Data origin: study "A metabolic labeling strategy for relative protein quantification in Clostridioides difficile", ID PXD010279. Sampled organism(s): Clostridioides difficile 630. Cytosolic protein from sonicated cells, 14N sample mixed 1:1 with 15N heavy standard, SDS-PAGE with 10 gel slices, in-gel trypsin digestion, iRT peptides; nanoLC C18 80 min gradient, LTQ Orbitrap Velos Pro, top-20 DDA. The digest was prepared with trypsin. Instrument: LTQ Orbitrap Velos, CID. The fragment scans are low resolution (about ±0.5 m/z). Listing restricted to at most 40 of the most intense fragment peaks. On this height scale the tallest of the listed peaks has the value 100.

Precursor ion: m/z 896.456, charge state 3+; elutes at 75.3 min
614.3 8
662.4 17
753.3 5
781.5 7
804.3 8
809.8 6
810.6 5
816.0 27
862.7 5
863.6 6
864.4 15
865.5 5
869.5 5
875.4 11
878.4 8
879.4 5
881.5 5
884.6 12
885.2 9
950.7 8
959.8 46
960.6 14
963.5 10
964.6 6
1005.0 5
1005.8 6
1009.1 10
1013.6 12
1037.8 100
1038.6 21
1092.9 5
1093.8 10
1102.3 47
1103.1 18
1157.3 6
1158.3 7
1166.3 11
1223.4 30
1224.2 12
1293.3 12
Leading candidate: IENQEGVENLDEILKVSDGIM[Oxidation]VAR (0.90)
Modifications: oxidation on M21
Molecular formula: C113H191N31O42S
Backbone bonds with an ion: 10 of 23
Source protein: Pyruvate kinase (pyk, Q180P2)
Taxon: Clostridioides difficile
Observed mass: 2686.346 Da
Residues the ladder does not order: I1-E2, E8-L10, D11-K15, S17-D18, G19-R24
Explained peaks:
1037.8 y_19^2+
1102.3 y_20^2+
959.8 y_17^2+
1223.4 y_22^2+
816.0 y_22^3+
662.4 y_6
864.4 y_8
1013.6 b_18^2+
1166.3 y_21^2+
1009.1 y_18^2+
963.5 y_9
614.3 b_5
781.5 y_14^2+
964.6 y_9 13C
753.3 b_7-NH3
865.5 y_8 13C